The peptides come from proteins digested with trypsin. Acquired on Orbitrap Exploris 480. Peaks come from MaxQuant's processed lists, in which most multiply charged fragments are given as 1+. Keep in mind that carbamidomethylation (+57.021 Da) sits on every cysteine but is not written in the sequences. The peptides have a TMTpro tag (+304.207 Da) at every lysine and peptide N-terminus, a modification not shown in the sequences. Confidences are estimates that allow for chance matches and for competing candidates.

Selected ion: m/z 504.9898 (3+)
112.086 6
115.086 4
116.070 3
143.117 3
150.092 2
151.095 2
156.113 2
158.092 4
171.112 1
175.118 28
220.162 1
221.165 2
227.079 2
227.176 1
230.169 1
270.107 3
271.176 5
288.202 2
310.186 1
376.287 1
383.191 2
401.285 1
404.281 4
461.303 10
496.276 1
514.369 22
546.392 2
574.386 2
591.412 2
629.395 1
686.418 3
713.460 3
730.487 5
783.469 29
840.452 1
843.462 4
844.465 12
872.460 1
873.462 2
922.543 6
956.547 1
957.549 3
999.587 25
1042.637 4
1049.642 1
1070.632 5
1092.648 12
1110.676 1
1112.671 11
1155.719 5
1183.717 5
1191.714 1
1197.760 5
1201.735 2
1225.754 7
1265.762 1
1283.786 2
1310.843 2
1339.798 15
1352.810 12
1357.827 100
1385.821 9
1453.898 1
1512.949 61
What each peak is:
y1	175.118
y2	288.202
y3	401.285
y4	514.369
y5	629.395
y6	686.418
y7	783.469
b1	404.281
b2	461.303
b3	574.386
b4	730.487
b7	999.587
b8	1112.671
b9	1225.754
y1-NH3	158.092
y2-NH3	271.176
y8-NH3	922.543
y10-NH3	1092.648
b4-NH3	713.460
a1	376.287
a3	546.392
a9	1197.760
precursor	1512.949
internal PGD	270.107
internal PGDL	383.191
internal PGDLI	496.276
Imm-R-NH3	112.086
Best hit: VGIRPGDLILR
P(correct): 99%
PTMs: only the fixed ones; Elemental formula: C62[13C]7H122N18[15N]2O17; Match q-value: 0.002; Stretches of unproven order: none